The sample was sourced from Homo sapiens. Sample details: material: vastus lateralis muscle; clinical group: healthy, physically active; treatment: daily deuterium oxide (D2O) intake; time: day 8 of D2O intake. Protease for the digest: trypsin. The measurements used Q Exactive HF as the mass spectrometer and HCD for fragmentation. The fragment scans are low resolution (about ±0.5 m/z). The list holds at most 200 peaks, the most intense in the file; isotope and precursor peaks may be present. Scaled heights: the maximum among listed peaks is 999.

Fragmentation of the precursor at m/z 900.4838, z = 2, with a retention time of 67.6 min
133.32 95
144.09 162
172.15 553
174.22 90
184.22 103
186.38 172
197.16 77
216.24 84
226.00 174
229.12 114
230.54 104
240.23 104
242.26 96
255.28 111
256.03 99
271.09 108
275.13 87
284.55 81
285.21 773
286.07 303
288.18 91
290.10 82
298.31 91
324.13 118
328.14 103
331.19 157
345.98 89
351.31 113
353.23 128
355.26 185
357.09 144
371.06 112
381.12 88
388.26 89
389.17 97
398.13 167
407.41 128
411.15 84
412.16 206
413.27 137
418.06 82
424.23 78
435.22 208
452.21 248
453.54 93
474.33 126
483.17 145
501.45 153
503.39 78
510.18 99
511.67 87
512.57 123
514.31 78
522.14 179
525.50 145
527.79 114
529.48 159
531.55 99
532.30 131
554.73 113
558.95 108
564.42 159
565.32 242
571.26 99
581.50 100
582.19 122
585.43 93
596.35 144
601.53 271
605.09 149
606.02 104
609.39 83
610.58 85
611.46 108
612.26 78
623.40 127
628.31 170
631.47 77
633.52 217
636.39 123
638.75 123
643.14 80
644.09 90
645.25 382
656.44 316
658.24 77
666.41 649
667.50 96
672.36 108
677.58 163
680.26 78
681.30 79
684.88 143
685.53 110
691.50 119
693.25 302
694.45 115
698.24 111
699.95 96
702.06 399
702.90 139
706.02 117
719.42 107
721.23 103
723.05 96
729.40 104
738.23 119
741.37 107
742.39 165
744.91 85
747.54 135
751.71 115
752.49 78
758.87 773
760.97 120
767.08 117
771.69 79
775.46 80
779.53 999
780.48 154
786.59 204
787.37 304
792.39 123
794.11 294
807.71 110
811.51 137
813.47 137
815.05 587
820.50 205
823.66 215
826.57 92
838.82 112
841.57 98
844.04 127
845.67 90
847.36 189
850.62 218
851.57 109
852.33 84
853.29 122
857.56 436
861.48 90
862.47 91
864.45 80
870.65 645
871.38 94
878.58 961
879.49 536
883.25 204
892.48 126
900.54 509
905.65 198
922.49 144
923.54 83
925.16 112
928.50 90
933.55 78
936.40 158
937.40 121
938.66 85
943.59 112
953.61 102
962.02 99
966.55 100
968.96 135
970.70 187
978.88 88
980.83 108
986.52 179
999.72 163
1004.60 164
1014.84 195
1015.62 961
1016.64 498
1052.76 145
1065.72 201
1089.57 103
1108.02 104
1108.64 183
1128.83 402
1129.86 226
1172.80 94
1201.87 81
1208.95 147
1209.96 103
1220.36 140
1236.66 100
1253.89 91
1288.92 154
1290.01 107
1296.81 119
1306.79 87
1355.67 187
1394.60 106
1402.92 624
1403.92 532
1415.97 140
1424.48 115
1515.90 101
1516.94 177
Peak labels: 144.09 is a1; 172.15 is b1; 285.21 is b2; 435.22 is y3-NH3; 452.21 is y3; 565.32 is y4; 645.25 is y10^2; 666.41 is y5; 667.50 is y5 iso1; 672.36 is b5; 702.06 is y11^2; 758.87 is y12^2; 779.53 is y6; 780.48 is y6 iso1; 815.05 is y13^2; 878.58 is y7; 879.49 is y7 iso1; 922.49 is b7; 923.54 is b7 iso1; 1004.60 is b8-NH3; 1015.62 is y8; 1016.64 is y8 iso1; 1128.83 is y9; 1129.86 is y9 iso1; 1402.92 is y11; 1403.92 is y11 iso1; 1515.90 is y12
Suggested sequence: (carb)-QLLNC(cam)LHVITLYNR
Assignment confidence: 0.90
Molecular formula: C79H130N24O22S | Monoisotopic mass: 1798.9512 Da | Precursor mass error: +1.0 ppm | Matched intensity: 33% | Bonds covered: 11 of 13 | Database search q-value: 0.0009 | Precursor neutral mass: 1798.953 Da | Order not shown by the fragments: Y12-R14